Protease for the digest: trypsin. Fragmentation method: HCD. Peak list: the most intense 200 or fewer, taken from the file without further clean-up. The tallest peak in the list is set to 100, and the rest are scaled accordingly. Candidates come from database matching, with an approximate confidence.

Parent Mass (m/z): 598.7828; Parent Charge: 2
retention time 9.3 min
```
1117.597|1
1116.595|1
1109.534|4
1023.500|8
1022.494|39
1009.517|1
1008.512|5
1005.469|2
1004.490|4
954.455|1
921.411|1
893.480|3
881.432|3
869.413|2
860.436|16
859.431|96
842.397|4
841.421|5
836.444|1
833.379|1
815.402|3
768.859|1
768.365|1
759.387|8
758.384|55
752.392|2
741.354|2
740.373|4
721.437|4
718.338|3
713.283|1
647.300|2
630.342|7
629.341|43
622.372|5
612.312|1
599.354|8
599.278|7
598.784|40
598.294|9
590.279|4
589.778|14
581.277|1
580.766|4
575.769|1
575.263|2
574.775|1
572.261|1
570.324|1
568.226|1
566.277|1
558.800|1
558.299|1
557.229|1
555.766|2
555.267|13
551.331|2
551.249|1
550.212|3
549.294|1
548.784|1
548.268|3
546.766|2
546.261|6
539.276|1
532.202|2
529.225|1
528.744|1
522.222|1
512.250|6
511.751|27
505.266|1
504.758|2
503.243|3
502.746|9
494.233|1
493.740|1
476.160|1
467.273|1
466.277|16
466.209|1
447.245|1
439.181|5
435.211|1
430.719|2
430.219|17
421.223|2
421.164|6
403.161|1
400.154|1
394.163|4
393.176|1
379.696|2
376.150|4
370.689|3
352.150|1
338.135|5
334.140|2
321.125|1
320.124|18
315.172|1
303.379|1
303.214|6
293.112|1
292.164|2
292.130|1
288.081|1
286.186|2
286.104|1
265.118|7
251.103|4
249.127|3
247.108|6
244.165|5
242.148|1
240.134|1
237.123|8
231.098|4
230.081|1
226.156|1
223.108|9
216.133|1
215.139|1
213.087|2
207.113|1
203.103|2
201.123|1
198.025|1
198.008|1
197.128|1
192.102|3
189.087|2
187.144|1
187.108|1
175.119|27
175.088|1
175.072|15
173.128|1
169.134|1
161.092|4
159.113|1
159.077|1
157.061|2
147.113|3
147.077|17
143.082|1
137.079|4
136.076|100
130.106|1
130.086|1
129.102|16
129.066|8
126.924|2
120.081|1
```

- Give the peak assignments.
  175.119: y1; 303.214: y2; 466.277: y3; 629.341: y4; 315.172: y4^2; 758.384: y5; 379.696: y5^2; 859.431: y6; 430.219: y6^2; 1022.494: y7; 511.751: y7^2; 1109.534: y8; 555.267: y8^2; 175.072: b2; 338.135: b3; 439.181: b4; 568.226: b5; 286.186: y2-NH3; 612.312: y4-NH3; 740.373: y5-H2O; 741.354: y5-NH3; 370.689: y5-H2O^2; 841.421: y6-H2O; 842.397: y6-NH3; 1004.490: y7-H2O; 1005.469: y7-NH3; 502.746: y7-H2O^2; 546.261: y8-H2O^2; 157.061: b2-H2O; 320.124: b3-H2O; 550.212: b5-H2O; 713.283: b6-H2O; 147.077: a2; 589.778: p-H2O^2; 598.784: p^2; 203.103: int. TE-CO; 213.087: int. TE-H2O; 223.108: int. SY-CO; 231.098: int. TE; 237.123: int. YT-CO; 247.108: int. YT-H2O; 251.103: int. SY; 265.118: int. YT; 292.164: int. YK; 293.112: int. EY; 334.140: int. SYT-H2O; 352.150: int. SYT; 376.150: int. YTE-H2O; 394.163: int. YTE; 557.229: int. YTEY; 136.076: immonium Y; 137.079: immonium Y 13C; 321.125: b3-H2O 13C; 430.719: y6^2 13C; 503.243: y7-H2O^2 13C; 512.250: y7^2 13C; 546.766: y8-H2O^2 13C; 555.766: y8^2 13C; 590.279: p-H2O^2 13C; 630.342: y4 13C; 759.387: y5 13C; 860.436: y6 13C; 1023.500: y7 13C

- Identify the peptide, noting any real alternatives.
  SSYTEYYKR
Conf.: high
Lower-ranked matches: none

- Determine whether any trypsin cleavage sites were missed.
  1, C-terminal to K8.

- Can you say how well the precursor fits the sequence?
  Expected m/z 598.7828; deviation +0.1 ppm.

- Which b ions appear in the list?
  b2, b3, b4 and b5.

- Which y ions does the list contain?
  y1, y2, y3, y4, y5, y6, y7 and y8.